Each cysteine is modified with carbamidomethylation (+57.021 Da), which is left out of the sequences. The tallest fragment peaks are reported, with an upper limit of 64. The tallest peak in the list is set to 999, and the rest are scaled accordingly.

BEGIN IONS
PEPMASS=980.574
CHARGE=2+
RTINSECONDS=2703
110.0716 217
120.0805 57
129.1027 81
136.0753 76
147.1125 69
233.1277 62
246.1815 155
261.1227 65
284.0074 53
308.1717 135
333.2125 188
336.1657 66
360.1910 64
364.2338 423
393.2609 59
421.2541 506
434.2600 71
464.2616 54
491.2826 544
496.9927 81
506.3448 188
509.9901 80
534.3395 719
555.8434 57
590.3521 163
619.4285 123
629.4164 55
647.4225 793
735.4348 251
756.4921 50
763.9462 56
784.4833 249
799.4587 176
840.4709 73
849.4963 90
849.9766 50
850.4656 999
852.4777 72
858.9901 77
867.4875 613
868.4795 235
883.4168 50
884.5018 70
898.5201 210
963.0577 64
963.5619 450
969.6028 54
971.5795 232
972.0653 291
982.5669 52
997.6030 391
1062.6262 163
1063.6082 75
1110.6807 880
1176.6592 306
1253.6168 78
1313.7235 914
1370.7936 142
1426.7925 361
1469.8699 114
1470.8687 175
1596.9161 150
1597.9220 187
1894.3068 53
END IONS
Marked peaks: 147.1125: y1+ +K; 246.1815: y2+ +V; 333.2125: y3+ +S; 434.2600: y4+ +T; 491.2826: y5+ +G; 590.3521: y6+ +V; 850.4656: y8+ +PY; 963.5619: y9+ +L; 1062.6262: y10+ +V; 1176.6592: y11+ +N; 1313.7235: y12+ +H; 1426.7925: y13+ +I; 1596.9161: y15+ +GL; 867.4875: y16++ +H; 364.2338: b3+ +LLH; 421.2541: b4+ +G; 534.3395: b5+ +L; 647.4225: b6+ +I; 784.4833: b7+ +H; 898.5201: b8+ +N; 997.6030: b9+ +V; 1110.6807: b10+ +L; 555.8434: b10++; 1370.7936: b12+ +PY; 1469.8699: b13+ +V; 735.4348: b13++; 763.9462: b14++ +G; 129.1027: y1-H2O+; 629.4164: b6-H2O+; 393.2609: a4+; 506.3448: a5+; 619.4285: a6+; 756.4921: a7+; 969.6028: a9+; 972.0653: precursor-NH3++; 233.1277: PY-CO internal; 261.1227: PY internal; 308.1717: LHG internal; 360.1910: PYV internal; 464.2616: IHNV internal; 110.0716: H immonium; 136.0753: Y immonium; 1470.8687: b13+ 13C; 1597.9220: y15+ 13C
Candidates:
* LLHGLIHNVLPYVGTSVK [99%]
Calculated mass: 1959.1306 Da
Matched intensity: 87%
Bond coverage: 15 of 17
Protein match: F-box/LRR-repeat protein 5 (FBXL5, Q9UKA1)
Protein positions: 316-333
Organism: Homo sapiens
Observed mass: 1959.133 Da
Order not fixed by the main ion series: P11-Y12

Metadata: Biological source: Homo sapiens. Digest: trypsin. Which fragmentation method? HCD.